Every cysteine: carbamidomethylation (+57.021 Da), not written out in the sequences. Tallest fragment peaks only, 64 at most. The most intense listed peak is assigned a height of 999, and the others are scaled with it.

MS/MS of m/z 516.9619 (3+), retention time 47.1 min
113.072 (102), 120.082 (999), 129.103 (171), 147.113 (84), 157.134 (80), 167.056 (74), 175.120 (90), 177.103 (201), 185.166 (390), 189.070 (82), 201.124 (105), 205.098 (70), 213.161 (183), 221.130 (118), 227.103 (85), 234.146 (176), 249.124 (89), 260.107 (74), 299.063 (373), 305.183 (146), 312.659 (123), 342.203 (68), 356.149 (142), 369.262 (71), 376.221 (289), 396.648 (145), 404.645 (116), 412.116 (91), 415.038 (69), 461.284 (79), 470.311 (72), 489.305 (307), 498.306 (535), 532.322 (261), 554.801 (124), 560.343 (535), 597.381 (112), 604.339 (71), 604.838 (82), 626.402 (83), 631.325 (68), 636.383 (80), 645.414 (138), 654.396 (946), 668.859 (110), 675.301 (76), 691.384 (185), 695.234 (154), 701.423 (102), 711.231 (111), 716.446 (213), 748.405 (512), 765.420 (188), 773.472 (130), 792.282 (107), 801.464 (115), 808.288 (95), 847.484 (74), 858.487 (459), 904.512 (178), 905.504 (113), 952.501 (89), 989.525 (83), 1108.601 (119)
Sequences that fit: {"RVLEVGFGMAIAASK": 0.99}
Elemental formula: C69H117N19O19S
Calculated mass: 1547.8494 Da
Source protein: Guanidinoacetate N-methyltransferase (GAMT, Q14353)
Residues: 63-77
Ions assigned: 120.082 = immonium F | 129.103 = y1-H2O | 147.113 = y1 | 177.103 = internal-GF-CO | 185.166 = internal-VL-CO | 189.070 = internal-GM | 205.098 = internal-GF | 213.161 = internal-VL | 234.146 = y2 | 260.107 = internal-GMA | 305.183 = y3 | 342.203 = internal-VLE | 369.262 = b3 | 376.221 = y4 | 470.311 = a4 | 489.305 = y5 | 498.306 = b4 | 560.343 = y6 | 626.402 = a6 | 636.383 = b6-H2O | 654.396 = b6 | 691.384 = y7 | 748.405 = y8 | 773.472 = a7 | 801.464 = b7 | 858.487 = b8 | 952.501 = y10 | 989.525 = b9

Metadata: Species of origin: Homo sapiens. The peptide ions were fragmented by HCD.